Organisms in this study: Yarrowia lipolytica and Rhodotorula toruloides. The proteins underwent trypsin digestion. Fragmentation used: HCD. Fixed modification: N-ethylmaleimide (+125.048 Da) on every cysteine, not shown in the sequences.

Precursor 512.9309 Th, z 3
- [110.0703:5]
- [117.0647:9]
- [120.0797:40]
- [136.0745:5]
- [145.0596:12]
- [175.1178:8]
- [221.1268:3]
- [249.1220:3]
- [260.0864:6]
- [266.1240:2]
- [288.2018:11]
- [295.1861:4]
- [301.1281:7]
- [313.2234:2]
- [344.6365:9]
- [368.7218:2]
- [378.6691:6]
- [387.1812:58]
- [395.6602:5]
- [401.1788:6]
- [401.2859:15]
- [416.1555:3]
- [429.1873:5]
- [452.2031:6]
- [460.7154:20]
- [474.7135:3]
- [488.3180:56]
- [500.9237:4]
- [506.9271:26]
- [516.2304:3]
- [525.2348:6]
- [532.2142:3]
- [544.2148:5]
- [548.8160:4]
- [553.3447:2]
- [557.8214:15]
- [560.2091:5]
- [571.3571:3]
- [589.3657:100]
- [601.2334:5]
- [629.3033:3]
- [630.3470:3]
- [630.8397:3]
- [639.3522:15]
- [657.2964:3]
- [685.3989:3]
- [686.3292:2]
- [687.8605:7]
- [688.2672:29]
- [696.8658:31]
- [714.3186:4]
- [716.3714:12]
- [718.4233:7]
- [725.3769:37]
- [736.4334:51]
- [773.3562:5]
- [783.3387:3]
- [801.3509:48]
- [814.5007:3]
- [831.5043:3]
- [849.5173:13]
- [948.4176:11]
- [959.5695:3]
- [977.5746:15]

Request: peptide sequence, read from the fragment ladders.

The neutral mass calculated from the precursor m/z 512.9309 and charge 3+ is 1535.771 Da.

Take water plus a proton (19.018) as the start and read the y series from the C-terminus:
y1 175.1178: +156.1000 = R
y2 288.2018: +113.0840 = L/I
y3 401.2859: +113.0841 = L/I
y4 488.3180: +87.0321 = S
y5 589.3657: +101.0477 = T
y6 736.4334: +147.0677 = F
y7 849.5173: +113.0839 = L/I
y8 977.5746: +128.0573 = Q
Delta (MH+ - last y): 559.20 = a stretch of undetermined residues

b series, N-terminal end first, starting from the mass of a proton (1.007):
b2 145.0596: +144.0523 = a gap that may be G + S (this step gives no order)
b3 260.0864: +115.0268 = D
b5 560.2091: +300.1227 = a gap that may be H + Y, or N + W (this step gives no order)
b6 688.2672: +128.0581 = Q
b7 801.3509: +113.0837 = L/I
b8 948.4176: +147.0667 = F

Combined: [144.0523 Da]D[300.1227 Da]QLFTSLLR. These steps give only the mass of each gap. Read L as L or I.

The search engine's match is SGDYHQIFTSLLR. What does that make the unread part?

Gap 144.0523 -> SG (144.053)
Gap 300.1227 -> YH (300.122)
The peptide's calculated mass is 1535.773 Da.

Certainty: 99%
What each peak is:
589.3657	y5
488.3180	y4
736.4334	y6
801.3509	b7
120.0797	imm F
725.3769	y12++
696.8658	y11++
688.2672	b6
506.9271	p-H2O+++
977.5746	y8
401.2859	y3
639.3522	y10++
557.8214	y9++
849.5173	y7
145.0596	b2
716.3714	y12-H2O++
948.4176	b8
288.2018	y2
117.0647	a2
344.6365	b6++
175.1178	y1
687.8605	y11-H2O++
718.4233	y6-H2O
301.1281	int(YH)
260.0864	b3
401.1788	b7++
525.2348	b9++
560.2091	b5
773.3562	a7
110.0703	imm H
544.2148	int(DYHQ)
136.0745	imm Y
429.1873	int(YHQ)
295.1861	y5++
548.8160	y9-H2O++
416.1555	int(DYH)
474.7135	b8++
221.1268	int(FT-CO)
571.3571	y5-H2O
516.2304	b9-H2O++
959.5695	y8-H2O
249.1220	int(FT)
630.8397	y10-NH3++
532.2142	a5
630.3470	y10-H2O++
831.5043	y7-H2O
783.3387	b7-H2O
266.1240	int(HQ)
368.7218	y6++